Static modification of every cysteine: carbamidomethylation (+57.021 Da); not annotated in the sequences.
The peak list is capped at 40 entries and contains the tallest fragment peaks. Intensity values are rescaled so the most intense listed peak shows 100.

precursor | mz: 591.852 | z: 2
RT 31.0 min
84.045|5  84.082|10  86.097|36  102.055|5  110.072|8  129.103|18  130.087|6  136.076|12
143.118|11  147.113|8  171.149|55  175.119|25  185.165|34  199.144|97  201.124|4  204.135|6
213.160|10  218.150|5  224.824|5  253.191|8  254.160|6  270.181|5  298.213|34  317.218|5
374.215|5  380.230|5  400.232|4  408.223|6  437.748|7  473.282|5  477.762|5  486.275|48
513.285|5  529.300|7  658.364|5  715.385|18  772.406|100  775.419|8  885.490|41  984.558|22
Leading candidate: VVVIGGGQVAQR, 85%; VVVLGGGQVAQR, 15%
Modifications: none
Chemical formula: C51H91N17O15
Explained intensity: 70%
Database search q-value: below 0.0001
From protein: Uroporphyrinogen-III C-methyltransferase (cobA, A0ABY6I2D4)
Protein positions: 24-35
Organism: Streptomyces peucetius
Stretches of unproven order: G7-Q8, A10-Q11
Peak assignments, taking the likeliest candidate:
84.045,imm Q-NH3
86.097,imm L/I
171.149,a2
175.119,y1
185.165,VI-CO internal
199.144,b2
213.160,VI internal
270.181,VIG internal
298.213,b3
374.215,y3
473.282,y4
658.364,y6
715.385,y7
772.406,y8
885.490,y9
984.558,y10

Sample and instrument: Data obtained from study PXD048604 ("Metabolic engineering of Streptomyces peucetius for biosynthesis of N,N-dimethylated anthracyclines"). Sample from Streptomyces peucetius subsp. caesius. Enzyme used for proteolysis: trypsin. Instrument and fragmentation method: Q Exactive HF, HCD.